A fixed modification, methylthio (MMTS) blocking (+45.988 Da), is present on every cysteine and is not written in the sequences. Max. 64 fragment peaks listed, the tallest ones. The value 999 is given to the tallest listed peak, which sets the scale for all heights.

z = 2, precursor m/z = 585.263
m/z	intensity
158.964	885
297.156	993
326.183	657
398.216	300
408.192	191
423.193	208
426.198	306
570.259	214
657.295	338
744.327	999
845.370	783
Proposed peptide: [Gln->pyro-Glu]-QNVTSSGDHNK
Confidence: 99%
Competing matches: -
Modifications: cyclisation to pyroglutamate on the N-terminus
Chemical formula: C46H72N16O20
Explained intensity: 74%
Backbone bonds with an ion: 5 of 10
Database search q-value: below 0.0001
Protein match: Nucleoporin NUP188 (NUP188, P52593)
Protein positions: 60-70
Organism: Saccharomyces cerevisiae
Fragment matches:
158.964	885	unknown
297.156	993	a3
326.183	657	unknown
398.216	300	y3
408.192	191	b4-H2O
423.193	208	y8++
426.198	306	b4
570.259	214	y5
657.295	338	b7
744.327	999	y7
845.370	783	y8

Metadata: The sample material stems from Saccharomyces cerevisiae. Recorded for this sample: material: whole cell lysate, affinity pulldown eluate; medium: YPD; time: mid-exponential phase. Proteins were proteolysed with trypsin. The measurements were made on Q Exactive.